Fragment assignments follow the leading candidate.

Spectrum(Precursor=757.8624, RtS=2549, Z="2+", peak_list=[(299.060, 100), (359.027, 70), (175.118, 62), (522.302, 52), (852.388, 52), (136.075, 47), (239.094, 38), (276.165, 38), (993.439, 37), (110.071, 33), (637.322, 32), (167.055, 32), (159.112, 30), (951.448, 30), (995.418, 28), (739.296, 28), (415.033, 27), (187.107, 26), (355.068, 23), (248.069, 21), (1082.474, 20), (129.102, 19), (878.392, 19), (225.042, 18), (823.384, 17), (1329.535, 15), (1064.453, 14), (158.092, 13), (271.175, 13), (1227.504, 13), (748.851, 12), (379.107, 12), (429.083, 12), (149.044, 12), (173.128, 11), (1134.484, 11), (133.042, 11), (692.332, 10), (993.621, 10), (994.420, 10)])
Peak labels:
ion	m/z
y1 +R	175.118
y4 +AYI	522.302
y5 +D	637.322
y7 +AD	823.384
y9 +GD	995.418
b6	692.332
b8 +AD	878.392
b10 +DA	1064.453
b11 +Y	1227.504
y1-NH3	158.092
y2-NH3	271.175
y10-NH3	1134.484
precursor-H2O^2+	748.851
immonium Y	136.075
Likeliest peptide: YSIRGDADDAYIR (99%)
Intensity explained: 32%
Cleavages seen: 7 of 12
Protein match: Cell division protein ZapA (NITMOv2_4172, A0A0K2GIV8)
Position in protein: 14-26
Species: Nitrospira moscoviensis
Precursor neutral mass: 1513.710 Da
Stretches of unproven order: Y1-R4, G5-D6, A7-D8

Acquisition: The biological material was derived from Nitrospira moscoviensis. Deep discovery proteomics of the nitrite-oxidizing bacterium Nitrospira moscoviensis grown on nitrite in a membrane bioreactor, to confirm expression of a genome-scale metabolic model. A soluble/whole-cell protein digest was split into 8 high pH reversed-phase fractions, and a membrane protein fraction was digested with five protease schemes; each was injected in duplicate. Sample details: run type: fraction series; strain: M-1; genome: NZ_CP011801.1; material: cells; medium: NOB mineral salts medium with nitrite; setting: membrane bioreactor, steady state; extract: soluble protein fraction, high pH reversed-phase fractionated; fraction: high pH fraction 3. Cleavage enzyme: trypsin. What were the spectra measured on? Q Exactive.